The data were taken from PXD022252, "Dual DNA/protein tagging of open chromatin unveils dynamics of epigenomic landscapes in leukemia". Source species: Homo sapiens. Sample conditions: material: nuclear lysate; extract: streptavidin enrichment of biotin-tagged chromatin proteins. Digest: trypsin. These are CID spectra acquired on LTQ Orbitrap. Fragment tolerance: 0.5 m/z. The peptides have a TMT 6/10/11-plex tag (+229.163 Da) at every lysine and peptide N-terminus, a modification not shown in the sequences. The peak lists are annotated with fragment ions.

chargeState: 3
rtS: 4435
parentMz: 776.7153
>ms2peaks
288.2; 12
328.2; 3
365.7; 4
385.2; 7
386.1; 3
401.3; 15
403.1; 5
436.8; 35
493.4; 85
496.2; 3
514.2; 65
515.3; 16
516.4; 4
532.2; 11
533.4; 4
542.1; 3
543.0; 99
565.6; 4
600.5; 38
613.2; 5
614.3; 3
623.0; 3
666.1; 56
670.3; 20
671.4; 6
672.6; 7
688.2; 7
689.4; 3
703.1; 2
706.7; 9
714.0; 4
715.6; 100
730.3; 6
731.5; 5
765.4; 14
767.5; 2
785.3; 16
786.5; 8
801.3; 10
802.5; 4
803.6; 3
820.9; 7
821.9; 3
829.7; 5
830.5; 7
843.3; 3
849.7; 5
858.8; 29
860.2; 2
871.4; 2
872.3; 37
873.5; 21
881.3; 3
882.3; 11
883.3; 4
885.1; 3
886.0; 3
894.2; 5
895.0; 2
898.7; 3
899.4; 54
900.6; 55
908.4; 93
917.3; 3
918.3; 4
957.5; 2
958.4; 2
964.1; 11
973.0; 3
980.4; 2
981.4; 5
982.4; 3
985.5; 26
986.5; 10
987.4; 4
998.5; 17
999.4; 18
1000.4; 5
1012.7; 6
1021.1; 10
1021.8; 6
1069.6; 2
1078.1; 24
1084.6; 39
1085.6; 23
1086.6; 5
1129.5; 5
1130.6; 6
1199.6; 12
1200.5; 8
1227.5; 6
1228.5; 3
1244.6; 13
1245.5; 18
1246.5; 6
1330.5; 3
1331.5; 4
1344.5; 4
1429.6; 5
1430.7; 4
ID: unidentified